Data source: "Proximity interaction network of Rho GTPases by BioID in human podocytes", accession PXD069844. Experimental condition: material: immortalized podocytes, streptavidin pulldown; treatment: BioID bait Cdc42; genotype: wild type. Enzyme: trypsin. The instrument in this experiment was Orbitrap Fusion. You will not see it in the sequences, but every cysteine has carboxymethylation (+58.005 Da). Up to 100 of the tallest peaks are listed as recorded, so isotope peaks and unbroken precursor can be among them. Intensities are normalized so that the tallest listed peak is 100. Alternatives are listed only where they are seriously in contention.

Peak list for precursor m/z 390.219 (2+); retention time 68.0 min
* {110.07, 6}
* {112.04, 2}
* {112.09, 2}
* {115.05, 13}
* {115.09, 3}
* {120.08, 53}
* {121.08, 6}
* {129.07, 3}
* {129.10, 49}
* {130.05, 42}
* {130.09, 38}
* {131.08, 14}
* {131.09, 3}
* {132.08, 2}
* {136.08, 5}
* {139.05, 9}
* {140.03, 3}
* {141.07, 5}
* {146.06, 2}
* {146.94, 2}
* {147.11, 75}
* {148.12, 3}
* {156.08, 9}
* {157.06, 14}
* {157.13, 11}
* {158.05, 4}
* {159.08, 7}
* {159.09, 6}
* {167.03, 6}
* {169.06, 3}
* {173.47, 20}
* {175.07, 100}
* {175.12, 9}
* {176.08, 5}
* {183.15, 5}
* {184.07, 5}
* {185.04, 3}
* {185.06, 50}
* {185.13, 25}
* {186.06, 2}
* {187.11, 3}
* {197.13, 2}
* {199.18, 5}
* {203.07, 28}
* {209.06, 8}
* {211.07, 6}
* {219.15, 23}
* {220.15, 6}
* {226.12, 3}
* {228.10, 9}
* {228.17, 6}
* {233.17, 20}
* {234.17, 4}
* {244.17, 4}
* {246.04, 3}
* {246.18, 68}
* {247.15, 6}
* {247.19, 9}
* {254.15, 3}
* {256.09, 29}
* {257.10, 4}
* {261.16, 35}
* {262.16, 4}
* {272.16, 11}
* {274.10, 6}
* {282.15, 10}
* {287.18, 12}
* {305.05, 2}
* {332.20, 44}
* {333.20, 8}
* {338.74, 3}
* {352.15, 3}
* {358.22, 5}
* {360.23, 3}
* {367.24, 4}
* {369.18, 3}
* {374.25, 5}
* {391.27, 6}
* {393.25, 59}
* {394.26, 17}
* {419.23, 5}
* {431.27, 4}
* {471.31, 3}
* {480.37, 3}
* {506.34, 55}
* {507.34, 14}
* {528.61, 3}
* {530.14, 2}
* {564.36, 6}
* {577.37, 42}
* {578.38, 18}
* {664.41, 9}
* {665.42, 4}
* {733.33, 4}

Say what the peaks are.
175.07	a2
147.11	y1
246.18	y2
393.25	y3
506.34	y4
120.08	immonium F
185.06	b2-H2O
129.10	y1-H2O
332.20	int. ALF
577.37	y5
130.09	y1-NH3
261.16	int. LF
256.09	b3-H2O
203.07	b2
185.13	int. AL
219.15	int. FV-CO
233.17	int. LF-CO
578.38	y5 isotope
394.26	y3 isotope
507.34	y4 isotope
131.08	int. SA-CO
272.16	int. SAL
157.13	int. AL-CO
247.19	y2 isotope
664.41	y6
333.20	int. ALF isotope
159.08	int. SA
274.10	b3
228.17	y2-H2O
121.08	immonium F isotope
247.15	int. FV
220.15	int. FV-CO isotope
419.23	int. SALF
176.08	a2 isotope
141.07	int. SA-H2O
257.10	b3-H2O isotope
262.16	int. LF isotope
431.27	int. ALFV
234.17	int. LF-CO isotope
360.23	int. LFV
148.12	y1 isotope
369.18	b4-H2O
131.09	y1-NH3 isotope
254.15	int. SAL-H2O
186.06	b2-H2O isotope

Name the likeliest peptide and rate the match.
DSALFVK
Confidence: 0.99
Next best: none

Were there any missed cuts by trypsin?
Missed sites: 0.

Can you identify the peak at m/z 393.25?
The peak at m/z 393.25 belongs to y3, i.e. the last 3 residues (FVK), charge 1+.

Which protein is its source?
Cdc42 effector protein 4 (CDC42EP4, Q9H3Q1), residues 108 to 114.